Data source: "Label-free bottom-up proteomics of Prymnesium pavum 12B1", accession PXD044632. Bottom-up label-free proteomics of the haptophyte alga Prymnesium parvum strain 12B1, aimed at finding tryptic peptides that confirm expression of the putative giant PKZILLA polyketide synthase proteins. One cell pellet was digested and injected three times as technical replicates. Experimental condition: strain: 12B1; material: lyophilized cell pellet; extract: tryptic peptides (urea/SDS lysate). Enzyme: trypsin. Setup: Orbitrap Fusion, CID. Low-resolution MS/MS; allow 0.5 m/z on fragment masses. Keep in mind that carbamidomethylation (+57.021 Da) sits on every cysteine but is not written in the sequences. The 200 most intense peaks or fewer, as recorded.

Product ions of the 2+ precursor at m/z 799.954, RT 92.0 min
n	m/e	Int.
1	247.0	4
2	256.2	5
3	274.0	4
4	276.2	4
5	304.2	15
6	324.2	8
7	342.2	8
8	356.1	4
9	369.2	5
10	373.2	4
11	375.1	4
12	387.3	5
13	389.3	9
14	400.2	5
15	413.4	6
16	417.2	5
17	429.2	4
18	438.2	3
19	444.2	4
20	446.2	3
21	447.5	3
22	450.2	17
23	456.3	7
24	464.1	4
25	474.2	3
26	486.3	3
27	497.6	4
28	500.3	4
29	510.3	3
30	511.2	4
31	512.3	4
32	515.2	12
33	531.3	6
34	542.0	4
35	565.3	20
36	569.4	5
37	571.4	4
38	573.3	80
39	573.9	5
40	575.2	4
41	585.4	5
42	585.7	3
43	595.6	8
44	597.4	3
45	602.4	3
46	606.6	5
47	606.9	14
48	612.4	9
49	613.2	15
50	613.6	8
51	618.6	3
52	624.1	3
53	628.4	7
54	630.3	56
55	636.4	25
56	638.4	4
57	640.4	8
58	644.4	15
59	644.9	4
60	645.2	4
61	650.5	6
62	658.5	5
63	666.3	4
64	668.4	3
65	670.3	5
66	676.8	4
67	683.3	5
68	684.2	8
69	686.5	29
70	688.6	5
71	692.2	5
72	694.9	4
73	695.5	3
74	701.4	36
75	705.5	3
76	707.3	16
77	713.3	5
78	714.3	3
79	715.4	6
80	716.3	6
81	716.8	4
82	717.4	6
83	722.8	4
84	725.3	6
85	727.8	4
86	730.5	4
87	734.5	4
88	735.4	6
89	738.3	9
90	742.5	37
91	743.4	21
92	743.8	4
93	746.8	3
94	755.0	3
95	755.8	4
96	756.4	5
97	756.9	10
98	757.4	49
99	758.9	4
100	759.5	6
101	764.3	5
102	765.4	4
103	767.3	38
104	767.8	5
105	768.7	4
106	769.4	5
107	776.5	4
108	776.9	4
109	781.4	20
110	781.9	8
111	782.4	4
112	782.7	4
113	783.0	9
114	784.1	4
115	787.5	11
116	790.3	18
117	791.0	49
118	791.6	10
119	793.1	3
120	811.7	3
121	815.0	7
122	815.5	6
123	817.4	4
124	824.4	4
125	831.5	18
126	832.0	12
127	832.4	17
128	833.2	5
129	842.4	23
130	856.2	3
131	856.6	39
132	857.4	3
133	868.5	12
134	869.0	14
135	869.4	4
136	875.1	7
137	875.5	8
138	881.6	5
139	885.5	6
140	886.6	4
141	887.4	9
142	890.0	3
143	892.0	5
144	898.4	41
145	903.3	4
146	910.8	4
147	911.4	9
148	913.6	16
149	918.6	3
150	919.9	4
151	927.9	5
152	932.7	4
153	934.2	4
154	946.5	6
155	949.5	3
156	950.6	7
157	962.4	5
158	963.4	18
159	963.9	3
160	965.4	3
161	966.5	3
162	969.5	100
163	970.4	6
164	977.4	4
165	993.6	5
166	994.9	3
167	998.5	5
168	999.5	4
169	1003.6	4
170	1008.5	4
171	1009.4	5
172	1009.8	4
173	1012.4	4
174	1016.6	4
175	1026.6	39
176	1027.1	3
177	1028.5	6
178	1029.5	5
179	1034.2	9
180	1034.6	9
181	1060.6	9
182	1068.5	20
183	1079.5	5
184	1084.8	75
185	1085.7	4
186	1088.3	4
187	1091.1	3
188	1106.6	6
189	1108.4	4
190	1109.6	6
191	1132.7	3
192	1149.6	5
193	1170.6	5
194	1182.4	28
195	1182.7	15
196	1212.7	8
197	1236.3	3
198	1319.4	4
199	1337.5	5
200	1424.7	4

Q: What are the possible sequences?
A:
1. DGTLKDIVAIPTSIR (confidence 0.99)

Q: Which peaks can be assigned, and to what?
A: y9 = 969.5 | y5 = 573.3 | y10 = 1084.8 | b6 = 630.3 | p-H2O^2 = 791.0 | y7 = 757.4 | y8 = 856.6 | b10 = 1026.6 | y14^2 = 742.5 | y6 = 686.5 | b8 = 842.4 | b9 = 913.6 | b6-NH3 or b12^2 = 613.2 | y11^2 = 606.9 | b5 = 515.2 | b6-H2O = 612.4 | y11 = 1212.7 | y9 13C = 970.4 | b4-H2O = 369.2 | b4 = 387.3 | b3 = 274.0 | y10 13C = 1085.7 | a6 = 602.4

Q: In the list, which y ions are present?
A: y5, y6, y7, y8, y9, y10, y11 and y14.

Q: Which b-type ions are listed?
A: b3, b4, b5, b6, b8, b9 and b10.

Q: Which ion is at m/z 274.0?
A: m/z 274.0 = b3; the first 3 residues (DGT), charge 1+.